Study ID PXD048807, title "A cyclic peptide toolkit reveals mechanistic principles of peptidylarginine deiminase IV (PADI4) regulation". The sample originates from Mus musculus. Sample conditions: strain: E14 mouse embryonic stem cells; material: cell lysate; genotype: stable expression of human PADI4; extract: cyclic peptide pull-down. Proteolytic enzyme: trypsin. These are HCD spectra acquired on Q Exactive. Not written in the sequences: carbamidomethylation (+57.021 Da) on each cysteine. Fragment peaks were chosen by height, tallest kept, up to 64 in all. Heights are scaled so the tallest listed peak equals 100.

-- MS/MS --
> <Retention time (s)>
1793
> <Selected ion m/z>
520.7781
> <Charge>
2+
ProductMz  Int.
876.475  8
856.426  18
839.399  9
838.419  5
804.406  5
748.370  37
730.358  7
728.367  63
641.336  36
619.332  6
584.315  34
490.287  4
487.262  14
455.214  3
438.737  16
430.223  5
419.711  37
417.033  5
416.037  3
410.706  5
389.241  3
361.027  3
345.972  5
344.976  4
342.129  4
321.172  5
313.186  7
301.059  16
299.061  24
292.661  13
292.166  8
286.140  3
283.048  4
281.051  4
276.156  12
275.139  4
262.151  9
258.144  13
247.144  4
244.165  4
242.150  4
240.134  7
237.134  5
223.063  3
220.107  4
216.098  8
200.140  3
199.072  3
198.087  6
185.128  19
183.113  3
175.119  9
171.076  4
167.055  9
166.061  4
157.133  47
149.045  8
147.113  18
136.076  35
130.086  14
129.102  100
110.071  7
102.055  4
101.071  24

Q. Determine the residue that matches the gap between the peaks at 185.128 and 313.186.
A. The gap comes to 128.058. The residue that fits is glutamine (Q), residue mass 128.059.

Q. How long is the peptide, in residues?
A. Residue count: 10.

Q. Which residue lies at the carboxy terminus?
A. Residue: arginine (R).

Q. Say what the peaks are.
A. 101.071 -> immonium Q, 157.133 -> a2, 175.119 -> y1, 185.128 -> b2, 262.151 -> y2, 292.661 -> y5^2, 313.186 -> b3, 321.172 -> y6^2, 419.711 -> y8-H2O^2, 487.262 -> y4, 584.315 -> y5, 641.336 -> y6, 728.367 -> y7, 838.419 -> y8-H2O, 839.399 -> y8-NH3, 856.426 -> y8

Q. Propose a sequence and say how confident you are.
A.
1. ALQSGPPQSR - 99%

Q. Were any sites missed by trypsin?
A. No site was missed.